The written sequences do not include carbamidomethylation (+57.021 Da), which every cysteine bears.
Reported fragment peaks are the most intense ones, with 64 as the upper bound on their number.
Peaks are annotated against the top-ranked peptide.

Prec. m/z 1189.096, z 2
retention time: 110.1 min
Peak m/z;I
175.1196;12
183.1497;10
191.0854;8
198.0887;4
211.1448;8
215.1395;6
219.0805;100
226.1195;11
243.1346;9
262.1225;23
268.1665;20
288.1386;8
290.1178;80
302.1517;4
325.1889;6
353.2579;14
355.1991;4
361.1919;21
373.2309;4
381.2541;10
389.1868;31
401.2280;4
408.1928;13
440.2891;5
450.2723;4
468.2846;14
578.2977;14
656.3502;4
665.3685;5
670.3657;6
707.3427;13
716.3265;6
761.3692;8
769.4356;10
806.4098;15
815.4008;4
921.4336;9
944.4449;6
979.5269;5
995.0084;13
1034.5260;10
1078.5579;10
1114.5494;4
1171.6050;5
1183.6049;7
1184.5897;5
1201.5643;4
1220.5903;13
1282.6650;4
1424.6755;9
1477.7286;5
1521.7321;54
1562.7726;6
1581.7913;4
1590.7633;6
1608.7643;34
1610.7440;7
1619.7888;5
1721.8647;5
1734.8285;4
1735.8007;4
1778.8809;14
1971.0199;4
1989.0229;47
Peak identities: internal PL-CO (183.15), a2 (191.09), internal PL (211.14), internal EL-CO (215.14), b2 (219.08), b3-CH4SO (226.12), internal EL (243.13), a3 (262.12), internal AVP (268.17), b3 (290.12), internal PGF (302.15), b4-CH4SO (325.19), internal GISP (355.20), a4 (361.19), internal AVPL (381.25), b4 (389.19), y3 (408.19), internal PLGIS (468.28), y5 (578.30), b7 (656.35), y6 (707.34), y14^2 (761.37), b8 (769.44), y7 (806.41), y8 (921.43), y19^2 (995.01), y9 (1034.53), y11 (1220.59), y13 (1424.68), y14 (1521.73), y15-H2O (1590.76), y15 (1608.76), y16 (1721.86), y17 (1778.88), y19-H2O (1971.02), y19 (1989.02)
Likeliest peptide: M[+15.9949]AAVPLGISPGFGELDVEGICTK
Assignment confidence: high
Close rivals: none found
PTMs: oxidation on M1 | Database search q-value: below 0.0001 | Neutral mass: 2376.177 Da

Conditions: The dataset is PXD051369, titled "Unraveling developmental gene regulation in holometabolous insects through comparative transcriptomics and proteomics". The biological material was derived from Bombyx mori. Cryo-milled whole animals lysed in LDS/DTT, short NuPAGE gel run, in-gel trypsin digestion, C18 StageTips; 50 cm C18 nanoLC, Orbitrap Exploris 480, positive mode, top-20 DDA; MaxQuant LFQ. Experimental condition: material: whole animal; time: pupa, day 3 post-pupation; stage: pupa. Proteolysis: trypsin. MS2 spectra: HCD, acquired on Orbitrap Exploris 480.